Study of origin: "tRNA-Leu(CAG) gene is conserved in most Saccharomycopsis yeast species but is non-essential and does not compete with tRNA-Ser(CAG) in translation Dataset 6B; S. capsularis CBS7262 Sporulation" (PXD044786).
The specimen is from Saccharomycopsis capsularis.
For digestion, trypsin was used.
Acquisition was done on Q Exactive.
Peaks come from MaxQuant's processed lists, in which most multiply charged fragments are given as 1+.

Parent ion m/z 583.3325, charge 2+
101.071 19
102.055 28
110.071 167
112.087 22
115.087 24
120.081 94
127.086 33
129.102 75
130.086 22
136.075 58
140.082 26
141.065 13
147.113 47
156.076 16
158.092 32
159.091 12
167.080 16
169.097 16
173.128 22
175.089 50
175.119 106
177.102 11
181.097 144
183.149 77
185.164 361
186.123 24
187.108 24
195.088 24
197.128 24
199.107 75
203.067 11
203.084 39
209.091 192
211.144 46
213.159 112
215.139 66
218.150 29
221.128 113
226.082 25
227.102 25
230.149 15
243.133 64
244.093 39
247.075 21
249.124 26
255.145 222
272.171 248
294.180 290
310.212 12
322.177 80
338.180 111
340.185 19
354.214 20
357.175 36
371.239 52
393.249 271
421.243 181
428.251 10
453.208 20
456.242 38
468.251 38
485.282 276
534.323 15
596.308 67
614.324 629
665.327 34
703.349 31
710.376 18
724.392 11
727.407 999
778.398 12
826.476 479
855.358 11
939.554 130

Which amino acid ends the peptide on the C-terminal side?
R, arginine.

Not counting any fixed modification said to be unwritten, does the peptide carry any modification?
None to report.

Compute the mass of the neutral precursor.
Using (m/z − 1.00728) × 2, the mass is 1164.650 Da.

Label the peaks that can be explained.
175.12,y1
272.17,y2
614.32,y5
727.41,y6
826.48,y7
939.55,y8
227.10,b2
340.19,b3
158.09,y1-17
255.15,y2-17
596.31,y5-18
710.38,y6-17
209.09,b2-18
322.18,b3-18
421.24,b4-18
534.32,b5-18
102.06,a1
199.11,a2
183.15,int(PI-28)
185.16,int(IV-28)
211.14,int(PI)
213.16,int(IV)
310.21,int(PIV)
456.24,int(IDNI)
112.09,R-17 immonium

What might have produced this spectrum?
EPIVIDNIPR, probability 0.99

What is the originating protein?
Isocitrate dehydrogenase [NADP] (DASC09_003080, A0AAV5QFL7, Saccharomycopsis crataegensis), residues 142 to 151 (not unique: other genes encoding it, 1).

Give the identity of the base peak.
Peak m/z 727.407 -> y6: the last 6 residues (IDNIPR), charge 1+.

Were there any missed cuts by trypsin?
None.